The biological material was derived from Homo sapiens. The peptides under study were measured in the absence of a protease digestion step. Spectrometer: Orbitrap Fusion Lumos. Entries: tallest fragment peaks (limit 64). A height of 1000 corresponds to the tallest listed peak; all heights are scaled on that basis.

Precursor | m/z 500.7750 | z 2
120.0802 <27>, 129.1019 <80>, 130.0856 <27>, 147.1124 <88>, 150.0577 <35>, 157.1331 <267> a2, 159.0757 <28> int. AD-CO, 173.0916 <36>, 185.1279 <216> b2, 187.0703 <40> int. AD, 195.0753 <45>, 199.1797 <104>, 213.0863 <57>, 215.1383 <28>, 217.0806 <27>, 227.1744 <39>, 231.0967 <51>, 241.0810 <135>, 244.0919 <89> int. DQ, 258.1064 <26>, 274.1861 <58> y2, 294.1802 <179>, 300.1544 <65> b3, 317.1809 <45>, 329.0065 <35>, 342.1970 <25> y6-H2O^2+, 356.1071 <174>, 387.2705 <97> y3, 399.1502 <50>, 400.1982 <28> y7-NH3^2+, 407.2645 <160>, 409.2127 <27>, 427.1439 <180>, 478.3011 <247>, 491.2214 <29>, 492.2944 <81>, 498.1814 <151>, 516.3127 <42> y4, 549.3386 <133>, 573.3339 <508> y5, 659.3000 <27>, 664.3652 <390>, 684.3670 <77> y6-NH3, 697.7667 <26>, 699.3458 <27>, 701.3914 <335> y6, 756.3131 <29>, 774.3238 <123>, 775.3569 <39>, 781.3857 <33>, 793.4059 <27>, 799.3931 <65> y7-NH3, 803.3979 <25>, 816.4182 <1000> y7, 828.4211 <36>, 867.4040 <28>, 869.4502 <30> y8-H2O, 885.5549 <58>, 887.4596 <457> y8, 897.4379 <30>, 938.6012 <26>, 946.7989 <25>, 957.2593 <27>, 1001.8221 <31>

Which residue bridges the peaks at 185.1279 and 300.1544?
The distance between the peaks is 115.0265, which fits the residue mass of aspartate (D), 115.0269.

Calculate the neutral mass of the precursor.
By the relation M = (m/z − 1.00728) × 2, M is 999.535 Da.

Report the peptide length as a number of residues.
Residues: 9.

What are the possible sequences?
LADQGEIRV (99%)

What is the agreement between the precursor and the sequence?
The computed m/z is 500.7747; the error is therefore +0.5 ppm.

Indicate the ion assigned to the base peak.
The identity of the m/z 816.4182 peak is y7: the last 7 residues (DQGEIRV), charge 1+.

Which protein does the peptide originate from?
Metastasis-associated protein MTA2 (MTA2, O94776), residues 141 to 149.

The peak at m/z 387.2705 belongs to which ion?
The peak at m/z 387.2705 is the ion y3, which here means the last 3 residues (IRV), charge 1+.